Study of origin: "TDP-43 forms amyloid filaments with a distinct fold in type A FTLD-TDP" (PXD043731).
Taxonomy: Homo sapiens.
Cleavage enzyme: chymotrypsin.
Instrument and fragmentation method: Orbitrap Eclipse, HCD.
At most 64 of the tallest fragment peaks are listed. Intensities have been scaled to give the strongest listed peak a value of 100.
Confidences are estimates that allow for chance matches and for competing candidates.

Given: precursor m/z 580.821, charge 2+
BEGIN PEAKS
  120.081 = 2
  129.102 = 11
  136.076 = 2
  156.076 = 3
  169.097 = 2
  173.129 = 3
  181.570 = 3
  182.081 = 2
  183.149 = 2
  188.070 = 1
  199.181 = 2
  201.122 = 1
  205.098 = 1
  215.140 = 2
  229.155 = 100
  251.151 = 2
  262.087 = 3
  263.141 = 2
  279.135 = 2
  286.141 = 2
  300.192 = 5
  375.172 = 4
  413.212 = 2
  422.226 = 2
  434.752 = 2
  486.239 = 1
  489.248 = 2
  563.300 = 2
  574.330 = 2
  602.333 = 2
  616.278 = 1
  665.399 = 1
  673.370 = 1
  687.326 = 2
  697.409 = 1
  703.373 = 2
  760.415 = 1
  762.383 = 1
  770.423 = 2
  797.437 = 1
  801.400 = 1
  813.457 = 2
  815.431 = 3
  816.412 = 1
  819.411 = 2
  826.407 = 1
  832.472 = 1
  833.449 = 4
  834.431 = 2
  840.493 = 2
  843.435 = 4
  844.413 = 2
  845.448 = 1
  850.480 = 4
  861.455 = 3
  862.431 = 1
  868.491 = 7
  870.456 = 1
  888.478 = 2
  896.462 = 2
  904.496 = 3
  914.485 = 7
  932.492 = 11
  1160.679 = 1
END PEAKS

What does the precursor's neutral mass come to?
Evaluating 2 × (m/z − 1.00728) gives 1159.627 Da.

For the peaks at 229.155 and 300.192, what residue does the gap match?
Spacing 71.037 -> alanine (A), residue mass 71.037.

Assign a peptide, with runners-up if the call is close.
VKNM[Oxidation]ITGTAPL [99%]

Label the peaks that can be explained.
int AP 169.097, int IT 215.140, y2 229.155, int NM[Oxidation] 262.087, y3 300.192, int NM[Oxidation]I 375.172, b8-H2O(2+) 422.226, b4 489.248, b5 602.333, b6 703.373, b7 760.415, b8-H2O 843.435, b8-NH3 844.413, b8 861.455, b9-CH4SO 868.491, a9 904.496, b9-H2O 914.485, b9 932.492

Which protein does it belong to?
Elongation factor Tu, mitochondrial (TUFM, P49411), residues 137 to 147.